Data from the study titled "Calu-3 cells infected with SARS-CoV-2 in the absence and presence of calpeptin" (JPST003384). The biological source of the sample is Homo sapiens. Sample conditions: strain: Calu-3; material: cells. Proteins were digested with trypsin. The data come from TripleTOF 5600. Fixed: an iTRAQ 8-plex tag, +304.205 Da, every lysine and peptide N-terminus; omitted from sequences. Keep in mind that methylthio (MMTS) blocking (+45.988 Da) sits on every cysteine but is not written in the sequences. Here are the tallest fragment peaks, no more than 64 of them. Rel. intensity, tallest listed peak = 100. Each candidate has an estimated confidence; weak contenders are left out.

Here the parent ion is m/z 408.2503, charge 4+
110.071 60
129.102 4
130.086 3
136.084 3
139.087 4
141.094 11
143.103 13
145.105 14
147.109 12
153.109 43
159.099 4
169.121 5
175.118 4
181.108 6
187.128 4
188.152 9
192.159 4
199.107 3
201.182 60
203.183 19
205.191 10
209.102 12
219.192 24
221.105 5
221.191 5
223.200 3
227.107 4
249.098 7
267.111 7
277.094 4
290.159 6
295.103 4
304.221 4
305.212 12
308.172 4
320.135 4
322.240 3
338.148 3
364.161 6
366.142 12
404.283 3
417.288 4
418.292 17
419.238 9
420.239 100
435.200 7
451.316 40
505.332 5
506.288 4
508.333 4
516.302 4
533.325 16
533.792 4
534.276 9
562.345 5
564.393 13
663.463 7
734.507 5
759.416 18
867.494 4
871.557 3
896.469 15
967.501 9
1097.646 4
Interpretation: DLPEHAVLK
Probability correct: 99%
Elemental formula: C60[13C]14H124N18[15N]2O20
Monoisotopic mass: 1628.9711 Da
Mass error: +0.6 ppm
Bonds covered: 7 of 8
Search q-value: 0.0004
Organism: Homo sapiens
Peak assignments:
ion	m/z
Imm-H	110.07
int HA-CO	181.11
int HA	209.10
tag ion	305.21
int PEH	364.16
b1	420.24
y1	451.32
a2	505.33
b2	533.33
b7^2	533.79
y2	564.39
y3	663.46
y4	734.51
b4	759.42
y5	871.56
b5	896.47
b6	967.50
y7	1097.65